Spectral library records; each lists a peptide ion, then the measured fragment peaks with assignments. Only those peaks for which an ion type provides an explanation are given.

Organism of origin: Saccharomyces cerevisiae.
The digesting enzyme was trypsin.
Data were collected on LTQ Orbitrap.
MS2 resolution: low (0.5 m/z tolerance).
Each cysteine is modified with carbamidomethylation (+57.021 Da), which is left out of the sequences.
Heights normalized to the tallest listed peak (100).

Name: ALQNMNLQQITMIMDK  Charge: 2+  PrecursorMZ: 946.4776
"393.3","71" <y3+>
"506.3","64" <y4+>
"558.3","27" <b5+>
"637.3","50" <y5+>
"638.3","19" <y5+ M+1>
"655.1","21" <b6-NH3+>
"738.3","94" <y6+>
"768.2","42" <b7-NH3+>
"785.2","25" <b7+>
"845.5","21" <y14-H2O++>
"851.3","29" <y7+>
"854.6","57" <y14++>
"896.5","28" <b8-NH3+>
"897.6","14" <b8-NH3+ M+1>
"913.4","25" <b8+>
"937.5","15" <p-H2O++>
"979.4","55" <y8+>
"980.6","16" <y8+ M+1>
"1024.4","15" <b9-NH3+>
"1107.4","85" <y9+>
"1108.5","27" <y9+ M+1>
"1154.4","54" <b10+>
"1155.5","21" <b10+ M+1>
"1220.5","43" <y10+>
"1221.6","17" <y10+ M+1>
"1255.4","23" <b11+>
"1334.6","97" <y11+>
"1335.7","44" <y11+ M+1>
"1368.6","17" <b12-H2O+>
"1386.5","56" <b12+>
"1387.5","18" <b12+ M+1>
"1465.6","38" <y12+>
"1499.5","100" <b13+>
"1579.7","37" <y13+>
"1580.7","16" <y13+ M+1>
"1630.6","25" <b14+>
Posterior probability: 99%